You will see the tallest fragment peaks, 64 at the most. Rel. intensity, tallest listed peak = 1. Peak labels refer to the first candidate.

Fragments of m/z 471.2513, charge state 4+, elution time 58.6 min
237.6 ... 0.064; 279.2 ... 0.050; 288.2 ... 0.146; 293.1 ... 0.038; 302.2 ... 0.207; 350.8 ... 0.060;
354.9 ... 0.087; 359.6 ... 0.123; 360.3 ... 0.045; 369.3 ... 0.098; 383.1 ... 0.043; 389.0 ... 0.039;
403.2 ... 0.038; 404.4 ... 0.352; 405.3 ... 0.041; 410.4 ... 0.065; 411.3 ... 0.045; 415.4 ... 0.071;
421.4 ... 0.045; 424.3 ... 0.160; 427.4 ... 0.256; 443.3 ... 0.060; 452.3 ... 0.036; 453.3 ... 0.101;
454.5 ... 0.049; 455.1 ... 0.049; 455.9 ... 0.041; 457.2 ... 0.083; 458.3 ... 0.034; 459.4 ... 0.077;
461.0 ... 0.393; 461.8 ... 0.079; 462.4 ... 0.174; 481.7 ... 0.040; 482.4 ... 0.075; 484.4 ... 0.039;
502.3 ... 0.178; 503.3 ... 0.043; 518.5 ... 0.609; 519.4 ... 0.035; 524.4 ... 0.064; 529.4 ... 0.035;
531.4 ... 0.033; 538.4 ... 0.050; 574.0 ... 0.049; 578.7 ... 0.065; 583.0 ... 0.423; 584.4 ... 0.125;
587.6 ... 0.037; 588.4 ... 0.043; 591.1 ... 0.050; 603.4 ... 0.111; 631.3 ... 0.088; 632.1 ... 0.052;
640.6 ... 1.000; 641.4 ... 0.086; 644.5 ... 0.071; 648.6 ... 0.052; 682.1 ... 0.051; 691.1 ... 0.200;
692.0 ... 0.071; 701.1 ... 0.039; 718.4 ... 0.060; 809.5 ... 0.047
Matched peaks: 369.3 (y3), 482.4 (y4), 354.9 (y6++), 404.4 (y7++), 461.0 (y8++), 518.5 (y9++), 583.0 (y10++), 640.6 (y11++), 427.4 (y11+++), 691.1 (y12++), 584.4 (y15+++), 288.2 (b2), 403.2 (b3), 502.3 (b4), 603.4 (b5), 302.2 (b5++), 718.4 (b6), 359.6 (b6++), 424.3 (b7++), 481.7 (b8++), 503.3 (b4 isotope)
Candidate peptides:
  MRDVTDEDIVLILGHR 99%
Molecular formula: C80H136N24O26S
Calculated mass: 1880.9778 Da
Precursor error: -0.9 ppm
Intensity explained: 66%
Cleavages seen: 12 of 15
Observed mass: 1880.976 Da

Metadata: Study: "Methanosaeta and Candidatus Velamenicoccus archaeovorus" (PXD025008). Metaproteomics of a methanogenic limonene-degrading enrichment culture containing Methanosaeta and the Omnitrophica (OP3) epibiont Candidatus Velamenicoccus archaeovorus, to study its predatory metabolism. Two replicate cultures were split by differential centrifugation into three cell fractions (10kS cells, 100S aggregates, 100S cells), each separated by SDS-PAGE into 10 gel slices. The sample: run type: fraction series; organism: Methanosaeta and Candidatus Velamenicoccus archaeovorus (enrichment culture); material: cells; medium: methanogenic medium with limonene as carbon source; fraction: gel slice 10. Proteins were digested with trypsin. Instrument: LTQ Orbitrap Velos (fragmentation by CID). Low-resolution MS/MS; allow 0.5 m/z on fragment masses.